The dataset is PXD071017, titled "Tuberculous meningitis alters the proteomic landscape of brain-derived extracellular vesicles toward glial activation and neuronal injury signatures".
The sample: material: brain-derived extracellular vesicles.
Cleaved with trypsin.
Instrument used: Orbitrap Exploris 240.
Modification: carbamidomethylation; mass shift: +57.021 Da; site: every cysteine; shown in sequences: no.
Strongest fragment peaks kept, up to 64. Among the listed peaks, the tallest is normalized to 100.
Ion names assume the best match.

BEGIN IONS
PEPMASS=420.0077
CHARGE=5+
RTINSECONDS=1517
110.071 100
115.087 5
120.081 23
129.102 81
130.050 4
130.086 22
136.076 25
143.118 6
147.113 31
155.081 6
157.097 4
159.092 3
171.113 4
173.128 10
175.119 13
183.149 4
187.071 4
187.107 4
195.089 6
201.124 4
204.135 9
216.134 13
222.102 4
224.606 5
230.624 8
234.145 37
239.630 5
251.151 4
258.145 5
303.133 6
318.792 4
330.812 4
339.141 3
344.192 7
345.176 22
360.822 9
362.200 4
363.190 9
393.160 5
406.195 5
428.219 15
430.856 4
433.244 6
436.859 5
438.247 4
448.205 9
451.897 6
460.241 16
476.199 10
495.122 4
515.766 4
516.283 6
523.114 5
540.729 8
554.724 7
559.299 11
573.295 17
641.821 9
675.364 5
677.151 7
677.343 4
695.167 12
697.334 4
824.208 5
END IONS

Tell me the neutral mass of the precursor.
Neutral mass = 5 × (m/z − 1.00728) = 2095.002 Da.

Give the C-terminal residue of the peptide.
Residue: lysine (K).

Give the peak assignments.
y1+	147.113
y3+	363.190
y4+	460.241
y4++	230.624
y6+	675.364
y8++	438.247
b2+	195.089
b4+	339.141
b5+	476.199
b8++	393.160
b10++	554.724
b12+++	436.859
y1-H2O+	129.102
y1-NH3+	130.086
y2-H2O+	258.145
y3-H2O+	345.176
a5+	448.205
H immonium	110.071
W immonium	159.092

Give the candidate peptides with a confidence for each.
1) HGSGHHGDWHISLSKPSEK: almost certain, 99%

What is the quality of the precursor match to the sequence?
With a calculated m/z of 420.0070, the error comes to +1.8 ppm.

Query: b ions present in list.
b2, b4, b5, b8, b10 and b12.

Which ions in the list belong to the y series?
y1, y3, y4, y6 and y8.